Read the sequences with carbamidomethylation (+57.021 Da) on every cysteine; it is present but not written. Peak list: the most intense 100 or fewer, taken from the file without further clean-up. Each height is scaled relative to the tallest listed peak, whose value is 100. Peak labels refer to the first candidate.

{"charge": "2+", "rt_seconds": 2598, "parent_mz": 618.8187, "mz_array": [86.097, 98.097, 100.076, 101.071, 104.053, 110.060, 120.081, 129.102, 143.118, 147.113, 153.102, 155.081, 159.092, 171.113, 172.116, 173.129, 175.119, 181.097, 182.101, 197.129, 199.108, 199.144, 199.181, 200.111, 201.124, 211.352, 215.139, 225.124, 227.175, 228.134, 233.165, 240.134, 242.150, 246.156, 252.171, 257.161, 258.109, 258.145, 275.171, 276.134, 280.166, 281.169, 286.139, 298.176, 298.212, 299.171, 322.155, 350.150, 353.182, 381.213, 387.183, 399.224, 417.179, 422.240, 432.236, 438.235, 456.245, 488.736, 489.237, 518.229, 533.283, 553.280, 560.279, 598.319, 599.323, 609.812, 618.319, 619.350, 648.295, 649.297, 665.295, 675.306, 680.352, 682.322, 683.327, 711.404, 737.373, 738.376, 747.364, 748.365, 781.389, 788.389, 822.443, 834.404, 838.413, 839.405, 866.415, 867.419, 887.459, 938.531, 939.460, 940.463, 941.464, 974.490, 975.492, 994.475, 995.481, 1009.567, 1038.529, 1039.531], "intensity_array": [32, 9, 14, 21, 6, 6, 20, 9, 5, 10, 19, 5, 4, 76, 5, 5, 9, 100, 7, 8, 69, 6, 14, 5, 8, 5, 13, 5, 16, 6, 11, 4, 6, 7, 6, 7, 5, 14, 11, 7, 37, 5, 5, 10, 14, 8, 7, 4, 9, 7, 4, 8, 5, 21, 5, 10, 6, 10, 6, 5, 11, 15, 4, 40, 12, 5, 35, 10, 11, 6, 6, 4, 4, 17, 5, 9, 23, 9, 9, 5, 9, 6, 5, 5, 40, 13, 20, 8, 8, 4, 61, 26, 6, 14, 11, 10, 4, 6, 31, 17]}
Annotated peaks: 147.113 y1+ | 275.171 y2+ | 422.240 y3+ | 553.280 y4+ | 682.322 y5+ | 781.389 y6+ | 838.413 y7+ | 939.460 y8+ | 1038.529 y9+ | 199.108 b2+ | 298.176 b3+ | 399.224 b4+ | 456.245 b5+ | 129.102 y1-H2O+ | 257.161 y2-H2O+ | 258.145 y2-NH3+ | 665.295 y5-NH3+ | 181.097 b2-H2O+ | 280.166 b3-H2O+ | 381.213 b4-H2O+ | 438.235 b5-H2O+ | 171.113 a2+ | 609.812 p-H2O++ | 173.129 internal TV-CO | 201.124 internal TV | 276.134 internal FQ | 286.139 internal GVE | 417.179 internal GVEM | 101.071 imm. Q | 104.053 imm. M | 120.081 imm. F | 172.116 a2+ M+1 | 182.101 b2-H2O+ M+1 | 200.111 b2+ M+1 | 281.169 b3-H2O+ M+1 | 683.327 y5+ M+1 | 940.463 y8+ M+1 | 941.464 y8+ M+2 | 1039.531 y9+ M+1
Top candidate: (+26)-ATVTGVEMFQK (85%)
Calculated monoisotopic mass: 1235.6220 Da
Error: +0.7 ppm
Measured neutral mass: 1235.623 Da
Order not shown by the fragments: A1-T2

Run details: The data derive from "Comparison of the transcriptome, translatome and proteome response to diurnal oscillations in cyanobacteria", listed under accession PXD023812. The analysed material came from Synechocystis sp. PCC 6803 substr. GT-I. Sample conditions: strain: PCC 6803 substrain GT-I; material: cells; medium: BG-11; setting: turbidostat photobioreactor, artificial day-night light regime, 7% CO2. Peptides were produced with trypsin as the protease. Which instrument and fragmentation? Q Exactive HF and HCD.